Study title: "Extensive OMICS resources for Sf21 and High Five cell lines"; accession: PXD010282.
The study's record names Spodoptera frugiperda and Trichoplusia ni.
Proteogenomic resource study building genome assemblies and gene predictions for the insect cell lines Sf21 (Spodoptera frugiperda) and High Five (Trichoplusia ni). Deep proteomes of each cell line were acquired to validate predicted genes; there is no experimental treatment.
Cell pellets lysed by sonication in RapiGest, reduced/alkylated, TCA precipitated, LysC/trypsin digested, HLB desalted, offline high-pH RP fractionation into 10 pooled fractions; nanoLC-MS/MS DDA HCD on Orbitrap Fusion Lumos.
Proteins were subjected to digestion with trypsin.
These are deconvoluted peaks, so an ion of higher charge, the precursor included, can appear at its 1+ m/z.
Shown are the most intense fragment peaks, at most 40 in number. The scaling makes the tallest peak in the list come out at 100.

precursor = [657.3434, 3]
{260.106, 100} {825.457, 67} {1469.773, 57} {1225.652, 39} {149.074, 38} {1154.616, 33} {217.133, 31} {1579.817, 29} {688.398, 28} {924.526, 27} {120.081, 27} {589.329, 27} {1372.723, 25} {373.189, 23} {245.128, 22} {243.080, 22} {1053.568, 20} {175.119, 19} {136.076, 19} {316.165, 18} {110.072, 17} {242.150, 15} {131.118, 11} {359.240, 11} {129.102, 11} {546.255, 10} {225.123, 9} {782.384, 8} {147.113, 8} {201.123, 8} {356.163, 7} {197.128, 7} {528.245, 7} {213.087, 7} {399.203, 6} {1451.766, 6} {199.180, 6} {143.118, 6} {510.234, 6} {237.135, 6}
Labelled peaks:
  110.072 imm(H)
  120.081 imm(F)
  175.119 y1
  201.123 int(VT)
  217.133 int(PF-CO)
  237.135 int(VH)
  242.150 int(QL)
  243.080 b2-NH3
  245.128 int(PF)
  260.106 b2
  316.165 int(PFA)
  356.163 b3-NH3
  359.240 y3
  373.189 b3
  546.255 int(PFATE)
  589.329 y5
  688.398 y6
  825.457 y7
  924.526 y8
  1053.568 y9
  1154.616 y10
  1225.652 y11
  1372.723 y12
  1451.766 y13-H2O
  1469.773 y13
  1579.817 y14-H2O
Top candidate: MQLQPFATEVHVTEALR - 99%
Molecular formula: C87H140N24O26S
Error: -0.4 ppm
Matched intensity: 82%
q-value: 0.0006
Neutral mass: 1969.008 Da